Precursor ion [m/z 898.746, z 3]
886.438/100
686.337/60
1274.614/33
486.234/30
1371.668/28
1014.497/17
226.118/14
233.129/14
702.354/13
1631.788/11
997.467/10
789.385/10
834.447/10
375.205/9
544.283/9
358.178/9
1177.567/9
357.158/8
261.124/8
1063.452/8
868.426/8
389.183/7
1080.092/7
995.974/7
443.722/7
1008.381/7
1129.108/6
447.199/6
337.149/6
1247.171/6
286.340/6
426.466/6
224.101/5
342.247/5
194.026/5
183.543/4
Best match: ASAGYEQPQMPYPPYQPSGTGGASPR
Reliability: 90%
Chemical formula: C118H172N32O39S | Theoretical neutral mass: 2693.2180 Da | Bond coverage: 9 of 25 | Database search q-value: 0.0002 | Source protein: Uncharacterized protein (CT1940, Q8KB51) | Position in protein: 197-222 | Measured neutral mass: 2693.216 Da
Ion assignments:
ion	m/z
QP internal	226.118
PY-CO internal	233.129
PY internal	261.124
PQM internal	357.158
PYP internal	358.178
PYQ internal	389.183
y10++	443.722
PPYQ internal	486.234
y6	544.283
y14++	686.337
y8	702.354
y9	789.385
y10-H2O	868.426
y10	886.438
y11-NH3	997.467
y11	1014.497
b10	1063.452
y12	1177.567
y13	1274.614
y14	1371.668
y16	1631.788

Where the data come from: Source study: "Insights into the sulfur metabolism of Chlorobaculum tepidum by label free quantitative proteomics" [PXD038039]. Organism(s): Chlorobaculum tepidum TLS. Label-free proteomics of the green sulfur bacterium Chlorobaculum tepidum at different metabolic states: sulfur production (10 h), start (20 h) and end (40 h) of sulfur consumption after incubation. Whole cell lysates and purified extracellular sulfur globules were analysed. Experimental condition: material: extracellular sulfur globules; time: 40 hours post incubation. Protease used: trypsin. Ions fragmented via HCD.